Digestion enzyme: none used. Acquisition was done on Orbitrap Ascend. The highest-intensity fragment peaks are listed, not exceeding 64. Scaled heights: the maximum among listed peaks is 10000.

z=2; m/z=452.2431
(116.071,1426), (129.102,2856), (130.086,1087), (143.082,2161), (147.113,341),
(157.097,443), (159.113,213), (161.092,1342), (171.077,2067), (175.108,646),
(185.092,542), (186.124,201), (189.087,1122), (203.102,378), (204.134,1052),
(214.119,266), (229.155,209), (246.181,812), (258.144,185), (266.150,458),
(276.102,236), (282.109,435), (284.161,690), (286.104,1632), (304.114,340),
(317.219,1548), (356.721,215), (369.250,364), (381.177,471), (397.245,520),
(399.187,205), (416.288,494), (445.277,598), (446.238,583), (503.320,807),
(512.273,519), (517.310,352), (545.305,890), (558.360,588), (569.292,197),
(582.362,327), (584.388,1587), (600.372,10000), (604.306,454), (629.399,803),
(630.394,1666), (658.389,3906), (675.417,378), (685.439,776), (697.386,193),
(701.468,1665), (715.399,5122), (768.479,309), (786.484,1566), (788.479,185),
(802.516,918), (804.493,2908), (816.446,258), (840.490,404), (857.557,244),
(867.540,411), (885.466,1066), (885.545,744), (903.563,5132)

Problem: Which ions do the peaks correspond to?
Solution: 129.102 (y1-H2O) | 130.086 (y1-NH3) | 147.113 (y1) | 161.092 (a2) | 171.077 (b2-H2O) | 186.124 (y2-H2O) | 189.087 (b2) | 204.134 (y2) | 266.150 (internal PSV-H2O) | 284.161 (internal PSV) | 286.104 (b3-H2O) | 304.114 (b3) | 317.219 (y3) | 397.245 (internal PSVL) | 399.187 (internal DPSV) | 416.288 (y4) | 503.320 (y5) | 582.362 (y6-H2O) | 600.372 (y6) | 697.386 (y7-H2O) | 715.399 (y7) | 816.446 (y8)

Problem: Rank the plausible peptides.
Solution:
1. STDPSVLGK (confidence 0.99)
Likely interfering peptide: AGM[+15.9949]ALGIQK (2+), giving 276.102 (b3) | 445.277 (y4) | 558.360 (y5) | 629.399 (y6)